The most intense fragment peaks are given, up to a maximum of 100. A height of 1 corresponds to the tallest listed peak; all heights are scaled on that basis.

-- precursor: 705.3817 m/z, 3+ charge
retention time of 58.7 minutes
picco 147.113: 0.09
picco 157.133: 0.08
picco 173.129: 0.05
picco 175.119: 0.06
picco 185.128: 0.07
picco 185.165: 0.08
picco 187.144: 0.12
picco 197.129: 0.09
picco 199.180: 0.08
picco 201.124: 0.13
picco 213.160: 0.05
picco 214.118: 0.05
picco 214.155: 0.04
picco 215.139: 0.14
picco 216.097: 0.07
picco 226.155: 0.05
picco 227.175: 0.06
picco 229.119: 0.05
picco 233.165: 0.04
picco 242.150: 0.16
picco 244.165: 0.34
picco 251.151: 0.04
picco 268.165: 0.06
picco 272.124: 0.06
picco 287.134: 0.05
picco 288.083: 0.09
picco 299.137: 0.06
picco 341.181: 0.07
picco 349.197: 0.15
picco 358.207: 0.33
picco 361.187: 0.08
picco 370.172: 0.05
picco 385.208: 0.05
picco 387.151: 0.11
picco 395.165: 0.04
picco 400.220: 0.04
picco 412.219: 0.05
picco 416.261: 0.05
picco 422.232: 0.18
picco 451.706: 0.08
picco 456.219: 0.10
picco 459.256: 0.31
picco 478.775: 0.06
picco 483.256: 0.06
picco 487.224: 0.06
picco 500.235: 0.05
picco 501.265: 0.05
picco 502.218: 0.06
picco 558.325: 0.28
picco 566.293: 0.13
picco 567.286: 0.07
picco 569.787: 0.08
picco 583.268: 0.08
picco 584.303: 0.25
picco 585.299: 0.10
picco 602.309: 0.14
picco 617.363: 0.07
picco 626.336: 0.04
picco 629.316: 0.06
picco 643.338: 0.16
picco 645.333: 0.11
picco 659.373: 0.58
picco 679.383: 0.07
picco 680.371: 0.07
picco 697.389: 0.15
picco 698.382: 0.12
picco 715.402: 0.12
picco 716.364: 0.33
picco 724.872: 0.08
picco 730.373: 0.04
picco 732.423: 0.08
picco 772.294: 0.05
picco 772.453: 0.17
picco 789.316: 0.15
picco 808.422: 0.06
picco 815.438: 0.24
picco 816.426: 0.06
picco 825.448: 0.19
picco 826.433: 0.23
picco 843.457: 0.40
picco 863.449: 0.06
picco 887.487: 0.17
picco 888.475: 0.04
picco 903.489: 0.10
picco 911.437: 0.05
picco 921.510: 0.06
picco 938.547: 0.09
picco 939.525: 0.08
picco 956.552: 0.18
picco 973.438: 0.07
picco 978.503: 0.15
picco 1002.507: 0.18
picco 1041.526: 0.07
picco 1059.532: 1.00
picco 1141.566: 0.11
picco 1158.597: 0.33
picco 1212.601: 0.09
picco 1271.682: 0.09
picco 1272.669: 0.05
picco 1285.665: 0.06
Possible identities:
#1 ITANTTIQIVGDDLTVTNPK | 99%
PTMs: none
Monoisotopic mass: 2113.1267 Da
Mass error: -1.6 ppm
Matched intensity: 63%
Bonds covered: 17 of 19
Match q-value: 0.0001
Source protein: Enolase (PSYICH_LOCUS12029, A0A9P0GK15)
Neutral mass: 2113.123 Da
Order not shown by the fragments: I1-T2, A3-N4
Ion assignments: [(1059.532, "y10"), (659.373, "y6"), (843.457, "b8"), (244.165, "y2"), (358.207, "y3"), (1158.597, "y11"), (459.256, "y4"), (558.325, "y5"), (584.303, "b6-H2O"), (826.433, "b8-NH3"), (825.448, "b8-H2O"), (956.552, "b9"), (1002.507, "y9"), (772.453, "y7"), (887.487, "y8"), (242.150, "int(IQ)"), (697.389, "b7-H2O"), (215.139, "b2"), (602.309, "b6"), (201.124, "int(TV)"), (698.382, "b7-NH3"), (187.144, "a2"), (715.402, "b7"), (1141.566, "y11-NH3"), (387.151, "int(VGDD)"), (147.113, "y1"), (1271.682, "y12"), (197.129, "b2-H2O"), (288.083, "int(GDD)"), (185.165, "int(IV-CO)"), (939.525, "b9-NH3"), (341.181, "y3-NH3"), (1041.526, "y10-H2O"), (216.097, "int(NT)"), (483.256, "b5-H2O"), (272.124, "int(VGD)"), (268.165, "b3-H2O"), (213.160, "int(IV)"), (229.119, "int(DL)"), (173.129, "int(TV-CO)"), (501.265, "b5"), (385.208, "int(IVGD)"), (287.134, "int(TAN)"), (412.219, "int(VTNP)"), (226.155, "y2-H2O"), (400.220, "b4"), (214.155, "int(IQ-CO)")]

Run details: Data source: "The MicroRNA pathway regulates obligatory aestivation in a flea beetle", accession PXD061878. The sample was sourced from Psylliodes chrysocephalus. Sample details: material: whole body, adult females (pool of 4). Proteins were subjected to digestion with trypsin. The fragmentation method was HCD, and the measurements were made on Q Exactive.